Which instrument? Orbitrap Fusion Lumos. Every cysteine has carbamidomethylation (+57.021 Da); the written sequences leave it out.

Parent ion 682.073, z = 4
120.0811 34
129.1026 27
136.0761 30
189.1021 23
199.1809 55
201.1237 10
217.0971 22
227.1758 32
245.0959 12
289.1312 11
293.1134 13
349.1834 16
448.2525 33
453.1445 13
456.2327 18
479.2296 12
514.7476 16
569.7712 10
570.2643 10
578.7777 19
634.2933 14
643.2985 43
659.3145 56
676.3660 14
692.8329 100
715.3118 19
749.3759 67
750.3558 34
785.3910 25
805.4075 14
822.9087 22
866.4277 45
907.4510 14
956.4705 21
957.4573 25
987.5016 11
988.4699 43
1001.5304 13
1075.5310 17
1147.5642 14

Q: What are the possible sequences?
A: LLYECAPM(+15.99)SFIVEQAGGKGSDGHSR, 0.99

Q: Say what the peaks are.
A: 120.0811 (Imm-F), 136.0761 (Imm-Y), 199.1809 (a2), 217.0971 (internal PM(+15.99)-28), 227.1758 (b2), 245.0959 (internal PM(+15.99)), 293.1134 (internal YE), 453.1445 (internal YEC), 456.2327 (y4), 479.2296 (y10(2+)), 514.7476 (y11(2+)), 569.7712 (y12-18(2+)), 570.2643 (y12-17(2+)), 578.7777 (y12(2+)), 634.2933 (y13-18(2+)), 643.2985 (y13(2+)), 659.3145 (y19(3+)), 692.8329 (y14(2+)), 715.3118 (y7), 749.3759 (y15(2+)), 750.3558 (b6), 822.9087 (y16(2+)), 866.4277 (y17(2+)), 956.4705 (y19-64(2+)), 957.4573 (y10), 988.4699 (y19(2+))